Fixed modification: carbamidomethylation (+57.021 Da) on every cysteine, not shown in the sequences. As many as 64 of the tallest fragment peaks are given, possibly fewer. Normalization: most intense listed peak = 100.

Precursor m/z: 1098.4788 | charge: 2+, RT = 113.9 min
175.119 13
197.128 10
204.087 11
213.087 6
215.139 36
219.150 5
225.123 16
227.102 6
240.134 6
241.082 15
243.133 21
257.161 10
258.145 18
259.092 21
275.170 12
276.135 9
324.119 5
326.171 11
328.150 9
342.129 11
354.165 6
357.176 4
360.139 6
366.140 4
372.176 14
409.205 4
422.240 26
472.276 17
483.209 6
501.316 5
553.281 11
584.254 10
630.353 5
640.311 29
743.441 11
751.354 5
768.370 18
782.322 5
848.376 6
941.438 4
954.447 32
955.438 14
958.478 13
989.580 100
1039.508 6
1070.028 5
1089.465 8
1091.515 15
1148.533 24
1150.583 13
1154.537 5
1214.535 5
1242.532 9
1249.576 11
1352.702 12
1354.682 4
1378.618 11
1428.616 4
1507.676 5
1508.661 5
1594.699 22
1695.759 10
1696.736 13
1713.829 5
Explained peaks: 275.170: y2; 422.240: y3; 553.281: y4; 640.311: y5; 768.370: y6; 954.447: y7; 1091.515: y8; 1148.533: y9; 1249.576: y10; 1378.618: y11; 1507.676: y12; 1594.699: y13; 1695.759: y14; 848.376: y14++; 243.133: b2; 372.176: b3; 1242.532: b11; 257.161: y2-H2O; 258.145: y2-NH3; 751.354: y6-NH3; 225.123: b2-H2O; 354.165: b3-H2O; 483.209: b4-H2O; 584.254: b5-H2O; 215.139: a2; 1089.465: parent-H2O++; 241.082: internal-EE-H2O; 259.092: internal-EE; 276.135: internal-FQ; 342.129: internal-EET-H2O; 360.139: internal-EET
Matches:
  ELEETSEETGHWQSMFQK - 0.99
Mods: none
Calculated mass: 2194.9477 Da
Error: -2.1 ppm
From protein: Cingulin (CGN, Q9P2M7)
Species: Homo sapiens
Residues the ladder does not order: E1-L2, Q17-K18

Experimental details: The biological source of the sample is Homo sapiens. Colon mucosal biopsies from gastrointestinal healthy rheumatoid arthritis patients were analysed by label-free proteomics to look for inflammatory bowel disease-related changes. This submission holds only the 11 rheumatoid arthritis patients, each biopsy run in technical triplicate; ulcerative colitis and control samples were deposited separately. Sample details: material: colon mucosa biopsy; clinical group: rheumatoid arthritis, gastrointestinal healthy; method: label-free LC-MS/MS, Q Exactive Plus, positive DDA. Protease: trypsin. Fragmentation | HCD.